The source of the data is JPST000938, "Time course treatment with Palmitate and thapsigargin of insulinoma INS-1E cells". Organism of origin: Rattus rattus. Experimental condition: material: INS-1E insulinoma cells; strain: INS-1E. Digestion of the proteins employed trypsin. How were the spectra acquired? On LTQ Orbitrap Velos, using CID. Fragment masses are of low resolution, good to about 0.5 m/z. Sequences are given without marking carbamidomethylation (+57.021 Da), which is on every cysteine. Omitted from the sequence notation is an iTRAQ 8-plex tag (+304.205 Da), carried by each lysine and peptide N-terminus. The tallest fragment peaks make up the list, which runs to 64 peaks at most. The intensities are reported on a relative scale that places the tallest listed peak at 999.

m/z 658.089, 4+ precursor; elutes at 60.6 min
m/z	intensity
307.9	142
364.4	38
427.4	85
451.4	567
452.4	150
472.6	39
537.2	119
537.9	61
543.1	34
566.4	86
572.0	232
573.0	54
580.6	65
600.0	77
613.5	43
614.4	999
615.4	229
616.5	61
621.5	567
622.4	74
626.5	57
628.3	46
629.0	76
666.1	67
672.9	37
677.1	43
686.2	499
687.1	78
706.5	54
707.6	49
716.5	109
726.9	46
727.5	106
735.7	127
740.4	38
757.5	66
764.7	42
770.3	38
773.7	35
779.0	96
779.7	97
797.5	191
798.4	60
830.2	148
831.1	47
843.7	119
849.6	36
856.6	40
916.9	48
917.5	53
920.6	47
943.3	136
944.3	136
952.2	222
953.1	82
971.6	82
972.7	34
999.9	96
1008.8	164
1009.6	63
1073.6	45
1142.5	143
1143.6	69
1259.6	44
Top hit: FNACFESVATNIDEIYK - 99%
Elemental formula: C104[13C]14H181N27[15N]2O36S; Share of listed intensity explained: 67%; Cleavages seen: 13 of 16; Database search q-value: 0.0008; Neutral mass: 2628.327 Da
Fragment matches: y1+ at 451.4, y2+ at 614.4, y2++ at 307.9, y3+ at 727.5, y3++ at 364.4, y4+ at 856.6, y5+ at 971.6, y7++ at 600.0, y9++ at 686.2, y10++ at 735.7, y11++ at 779.0, y12++ at 843.7, b2+ at 566.4, b4+ at 797.5, b6+ at 1073.6, b8+ at 1259.6, b9++ at 666.1, b10++ at 716.5, b12++ at 830.2, b14++ at 952.2, b15++ at 1008.8, b7-H2O+ at 1142.5, b8-H2O++ at 621.5, b14-H2O++ at 943.3, y2+ isotope at 615.4, b4+ isotope at 798.4, y5+ isotope at 972.7